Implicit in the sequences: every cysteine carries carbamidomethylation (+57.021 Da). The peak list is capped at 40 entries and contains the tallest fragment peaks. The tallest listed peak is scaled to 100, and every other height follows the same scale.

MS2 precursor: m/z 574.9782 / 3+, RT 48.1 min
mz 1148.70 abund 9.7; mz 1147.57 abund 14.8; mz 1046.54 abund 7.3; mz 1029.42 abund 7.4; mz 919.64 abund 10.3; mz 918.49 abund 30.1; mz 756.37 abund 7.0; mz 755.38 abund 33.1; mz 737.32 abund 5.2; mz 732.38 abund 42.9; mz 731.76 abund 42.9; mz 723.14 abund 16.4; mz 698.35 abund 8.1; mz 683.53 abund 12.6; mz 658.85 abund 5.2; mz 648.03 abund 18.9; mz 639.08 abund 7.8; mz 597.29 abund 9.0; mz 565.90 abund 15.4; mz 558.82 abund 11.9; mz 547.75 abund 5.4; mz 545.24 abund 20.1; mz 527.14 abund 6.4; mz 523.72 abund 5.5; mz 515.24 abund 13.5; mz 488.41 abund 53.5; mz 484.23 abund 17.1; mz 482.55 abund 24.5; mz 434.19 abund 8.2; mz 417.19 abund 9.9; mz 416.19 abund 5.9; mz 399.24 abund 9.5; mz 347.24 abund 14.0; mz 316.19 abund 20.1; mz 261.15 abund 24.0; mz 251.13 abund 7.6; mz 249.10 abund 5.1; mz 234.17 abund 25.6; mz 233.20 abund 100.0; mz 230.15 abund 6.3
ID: FLPAFTQYGTLHLSK
Conf.: secure, 99%
Molecular formula: C83H123N19O21 | Calculated monoisotopic mass: 1721.9141 Da | Precursor mass error: -0.8 ppm | Intensity explained: 63% | From protein: Uncharacterized NAD(P)H oxidoreductase YrkL (yrkL, P54439)
Ions assigned: a_2+ at 233.20; b_2+ at 261.15; y_3+ at 347.24; y_4+ at 484.23; y_13+++ at 488.41; y_9-NH3++ or y_9-H2O++ at 515.24; y_9++ at 523.72; y_5+ at 597.29; y_11++ at 648.03; y_12++ at 683.53; y_6+ at 698.35; y_13++ at 731.76; y_7+ at 755.38; y_7+ iso1 at 756.37; y_8+ at 918.49; y_8+ iso1 at 919.64; y_9-NH3+ at 1029.42; y_9+ at 1046.54; y_10+ at 1147.57; y_10+ iso1 at 1148.70

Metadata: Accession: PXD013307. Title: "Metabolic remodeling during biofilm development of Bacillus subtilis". This sample is of Bacillus subtilis subsp. subtilis NCIB 3610 = ATCC 6051 = DSM 10 origin. Sample conditions: strain: NCIB 3610; material: pellicle biofilm cells; time: 32 h. The protease here was trypsin. Which fragmentation method? HCD. Fragment m/z values are accurate only to about 0.5.